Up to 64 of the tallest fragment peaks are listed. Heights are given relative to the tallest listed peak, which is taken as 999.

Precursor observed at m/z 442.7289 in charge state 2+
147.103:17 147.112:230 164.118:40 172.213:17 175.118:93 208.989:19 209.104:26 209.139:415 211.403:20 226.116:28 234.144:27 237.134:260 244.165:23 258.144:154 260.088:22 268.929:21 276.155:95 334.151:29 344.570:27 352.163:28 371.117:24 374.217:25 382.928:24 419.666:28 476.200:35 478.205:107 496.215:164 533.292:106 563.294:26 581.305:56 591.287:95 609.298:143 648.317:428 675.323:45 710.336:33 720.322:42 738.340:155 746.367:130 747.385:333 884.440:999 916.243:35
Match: HVDGSLEK
How sure: 99%
PTMs: none
Chemical formula: C37H61N11O14
Calculated monoisotopic mass: 883.4399 Da
Mass error: +3.7 ppm
Share of listed intensity explained: 84%
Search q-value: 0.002
From protein: Serine/threonine-protein phosphatase PGAM5, mitochondrial (PGAM5, Q96HS1)
Location: 109-116
Taxon: Homo sapiens
Observed mass: 883.443 Da
Fragment matches: 147.112 (y1 +K); 276.155 (y2 +E); 533.292 (y5 +GSL); 648.317 (y6 +D); 747.385 (y7 +V); 237.134 (b2 +HV); 352.163 (b3 +D); 496.215 (b5 +GS); 609.298 (b6 +L); 738.340 (b7 +E); 258.144 (y2-H2O); 334.151 (b3-H2O); 478.205 (b5-H2O); 591.287 (b6-H2O); 720.322 (b7-H2O); 209.139 (a2); 581.305 (a6); 884.440 (prec); 260.088 (int DGS)

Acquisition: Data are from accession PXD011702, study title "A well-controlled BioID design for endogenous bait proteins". The sample derives from Homo sapiens. Recorded for this sample: strain: HCT116; material: cells; treatment: doxorubicin and biotin; dose: doxorubicin 1 µM; biotin 50 µM; time: 24 h; medium: McCoy's 5A with dialyzed FBS; extract: streptavidin enrichment of biotinylated proteins. Digest: trypsin. The instrument in this experiment was Q Exactive. Fragment m/z values are singly charged equivalents where a charge could be assigned, and as recorded otherwise.